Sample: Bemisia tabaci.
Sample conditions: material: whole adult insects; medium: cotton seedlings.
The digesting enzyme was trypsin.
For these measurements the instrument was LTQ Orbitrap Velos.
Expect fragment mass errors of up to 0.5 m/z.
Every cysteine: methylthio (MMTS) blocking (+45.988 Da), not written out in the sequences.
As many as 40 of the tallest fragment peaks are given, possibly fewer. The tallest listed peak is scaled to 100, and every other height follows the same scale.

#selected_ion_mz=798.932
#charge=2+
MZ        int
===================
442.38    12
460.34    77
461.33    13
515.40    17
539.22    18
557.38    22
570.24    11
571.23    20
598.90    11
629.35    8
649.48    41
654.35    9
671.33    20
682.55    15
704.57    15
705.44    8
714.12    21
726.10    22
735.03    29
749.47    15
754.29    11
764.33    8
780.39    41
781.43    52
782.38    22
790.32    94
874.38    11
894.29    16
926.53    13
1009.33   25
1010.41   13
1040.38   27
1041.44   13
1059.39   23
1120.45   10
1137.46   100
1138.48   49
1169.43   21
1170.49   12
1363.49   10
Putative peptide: VAEKENKPIQPESK (0.99)
PTMs: none | Chemical formula: C69H117N19O24 | Theoretical neutral mass: 1595.8519 Da | Backbone bonds with an ion: 9 of 13 | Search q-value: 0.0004 | From protein: Hyaluronan/mRNA-binding protein domain-containing protein (BEMITA_LOCUS2887, A0A9P0EXT2) | Location: 42-55
Peak labels: 460.34 (y4) | 926.53 (y8) | 1040.38 (y9 +N) | 1169.43 (y10 +E) | 649.48 (y11 2+ +K) | 714.12 (y12 2+ +E) | 749.47 (y13 2+ +A) | 557.38 (b5) | 671.33 (b6 +N) | 1009.33 (b9 +KPI) | 1137.46 (b10 +Q) | 1363.49 (b12 +PE) | 570.24 (y5-H2O) | 571.23 (y5-NH3) | 539.22 (b5-H2O) | 654.35 (b6-NH3) | 1120.45 (b10-NH3) | 781.43 (b7-H2O or y7-NH3) | 790.32 (prec-H2O 2+) | 461.33 (y4 isotope) | 1010.41 (b9 isotope) | 1041.44 (y9 isotope) | 1138.48 (b10 isotope) | 1170.49 (y10 isotope)